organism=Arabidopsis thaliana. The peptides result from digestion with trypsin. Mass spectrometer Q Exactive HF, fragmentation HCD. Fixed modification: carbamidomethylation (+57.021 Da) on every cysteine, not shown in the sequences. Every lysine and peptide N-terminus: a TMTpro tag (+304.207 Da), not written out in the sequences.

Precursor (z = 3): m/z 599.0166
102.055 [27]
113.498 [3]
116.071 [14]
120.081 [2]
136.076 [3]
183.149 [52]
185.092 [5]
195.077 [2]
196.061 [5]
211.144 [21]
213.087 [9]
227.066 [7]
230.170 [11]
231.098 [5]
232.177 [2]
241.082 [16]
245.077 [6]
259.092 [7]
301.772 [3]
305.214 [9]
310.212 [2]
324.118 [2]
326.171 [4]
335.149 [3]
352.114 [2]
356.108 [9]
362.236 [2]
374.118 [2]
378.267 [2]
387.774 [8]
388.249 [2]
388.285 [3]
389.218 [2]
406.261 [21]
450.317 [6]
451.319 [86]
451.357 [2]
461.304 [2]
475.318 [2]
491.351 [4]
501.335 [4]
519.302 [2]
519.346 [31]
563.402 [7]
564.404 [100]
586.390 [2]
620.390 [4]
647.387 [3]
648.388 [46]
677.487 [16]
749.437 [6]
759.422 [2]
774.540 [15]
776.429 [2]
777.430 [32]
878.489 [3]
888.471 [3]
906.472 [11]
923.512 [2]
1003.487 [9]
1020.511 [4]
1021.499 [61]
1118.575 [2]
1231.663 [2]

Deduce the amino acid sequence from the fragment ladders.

Neutral precursor mass: 1794.028 Da, from m/z 599.0166 at charge 3+.

y ladder, starting at 19.018 for water plus a proton, read from the C-terminus:
y1 451.319: +432.301 = K(+304.21)
y2 564.404: +113.085 = L/I
y3 677.487: +113.083 = L/I
y4 774.540: +97.053 = P
From: last y ion; to: whole peptide (MH+); difference: 1020.50 = a stretch that the mass alone does not identify

b ions, from the N-terminus, starting at a proton (1.007):
b1 406.261: +405.254 = T with the terminal +304.21
b2 519.346: +113.085 = L/I
b3 648.388: +129.042 = E
b4 777.430: +129.042 = E
b5 906.472: +129.042 = E
b6 1021.499: +115.027 = D

Sequence matched: TLEEEDPIIK (theoretical mass 1794.027 Da). These steps cannot tell L from I.

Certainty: high
Assigned peaks:
| m/z | ion |
|---|---|
| 102.055 | imm. E |
| 183.149 | int PI-CO |
| 185.092 | int DP-CO |
| 211.144 | int PI |
| 213.087 | int DP |
| 227.066 | int ED-H2O |
| 231.098 | int EE-CO |
| 241.082 | int EE-H2O |
| 245.077 | int ED |
| 259.092 | int EE |
| 305.214 | whole tag |
| 326.171 | int DPI |
| 356.108 | int EED-H2O |
| 374.118 | int EED |
| 378.267 | a1 |
| 387.774 | y4++ |
| 406.261 | b1 |
| 451.319 | y1 |
| 491.351 | a2 |
| 501.335 | b2-H2O |
| 519.346 | b2 |
| 564.404 | y2 |
| 620.390 | a3 |
| 648.388 | b3 |
| 677.487 | y3 |
| 749.437 | a4 |
| 759.422 | b4-H2O |
| 774.540 | y4 |
| 777.430 | b4 |
| 906.472 | b5 |
| 1003.487 | b6-H2O |
| 1021.499 | b6 |